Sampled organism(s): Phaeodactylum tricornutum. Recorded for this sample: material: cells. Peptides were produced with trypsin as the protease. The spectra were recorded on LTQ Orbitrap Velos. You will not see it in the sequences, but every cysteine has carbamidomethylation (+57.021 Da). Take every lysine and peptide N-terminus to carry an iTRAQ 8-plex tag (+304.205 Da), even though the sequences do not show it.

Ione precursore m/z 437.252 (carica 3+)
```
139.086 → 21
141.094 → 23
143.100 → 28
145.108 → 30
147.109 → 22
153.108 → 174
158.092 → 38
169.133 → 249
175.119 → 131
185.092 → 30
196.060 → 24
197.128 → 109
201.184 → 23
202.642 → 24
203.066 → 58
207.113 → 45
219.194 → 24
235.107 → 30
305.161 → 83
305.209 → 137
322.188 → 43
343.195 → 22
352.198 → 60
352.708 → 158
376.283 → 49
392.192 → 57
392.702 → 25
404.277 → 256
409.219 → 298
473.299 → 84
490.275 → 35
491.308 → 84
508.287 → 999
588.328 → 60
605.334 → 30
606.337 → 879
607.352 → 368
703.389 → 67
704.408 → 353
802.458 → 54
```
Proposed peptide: VSDPVVSFR (confidence 99%)
Elemental formula: C52[13C]7H96N15[15N]O17; Calculated mass: 1308.7345 Da; Cleavages seen: 8 of 8; Source protein: Tr-type G domain-containing protein (PTTT1_LOCUS10886, A0A8J9X1A3); Protein positions: 463-471; Observed mass: 1308.734 Da; Stretches of unproven order: none
Peak labels:
158.092  y1-NH3
169.133  internal PV-CO
175.119  y1
197.128  internal PV
203.066  internal SD
207.113  internal SF-CO
235.107  internal SF
305.161  y2-NH3
305.209  tag ion
322.188  y2
352.708  y6^2+
376.283  a1
392.192  y3-NH3
404.277  b1
409.219  y3
473.299  b2-H2O
490.275  y4-H2O
491.308  b2
508.287  y4
588.328  b3-H2O
606.337  b3
607.352  y5
703.389  b4
704.408  y6
802.458  b5